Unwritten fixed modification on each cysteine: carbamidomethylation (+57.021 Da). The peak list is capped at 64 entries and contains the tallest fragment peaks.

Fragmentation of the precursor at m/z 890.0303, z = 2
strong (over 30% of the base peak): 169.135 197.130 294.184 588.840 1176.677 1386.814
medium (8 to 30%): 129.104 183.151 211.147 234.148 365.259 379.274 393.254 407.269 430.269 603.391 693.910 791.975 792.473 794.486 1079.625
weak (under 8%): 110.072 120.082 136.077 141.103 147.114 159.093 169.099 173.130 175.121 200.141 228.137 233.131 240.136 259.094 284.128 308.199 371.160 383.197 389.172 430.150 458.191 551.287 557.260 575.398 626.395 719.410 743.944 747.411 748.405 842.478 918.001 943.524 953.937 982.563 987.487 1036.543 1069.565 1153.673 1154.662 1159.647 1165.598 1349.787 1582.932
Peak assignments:
147.114,y1 +K
234.148,y2 +S
430.269,y4 +PV
626.395,y6 +PV
794.486,y8 +PA
982.563,y10 +ST
1079.625,y11 +P
1176.677,y12 +P
588.840,y12^2
1386.814,y14 +PL
693.910,y14^2
1582.932,y16 +PV
791.975,y16^2
197.130,b2 +PV
294.184,b3 +P
393.254,b4 +V
603.391,b6 +PL
1153.673,b12
1349.787,b14 +PV
129.104,y1-18
1159.647,y12-17
169.135,a2
365.259,a4
575.398,a6
141.103,int. PA-28
169.099,int. PA
183.151,int. PL-28
211.147,int. PL
308.199,int. PLP
383.197,int. PPST
407.269,int. PVPL
551.287,int. PPSTPA
792.473,y16^2 M+1
Assignment: PVPVPLPPSTPAPVPVSK
ID confidence: 99%
Chemical formula: C85H139N19O22; Precursor error: +6.7 ppm; Organism: Homo sapiens

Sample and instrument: The biological material was derived from Homo sapiens. Precursors were fragmented using HCD.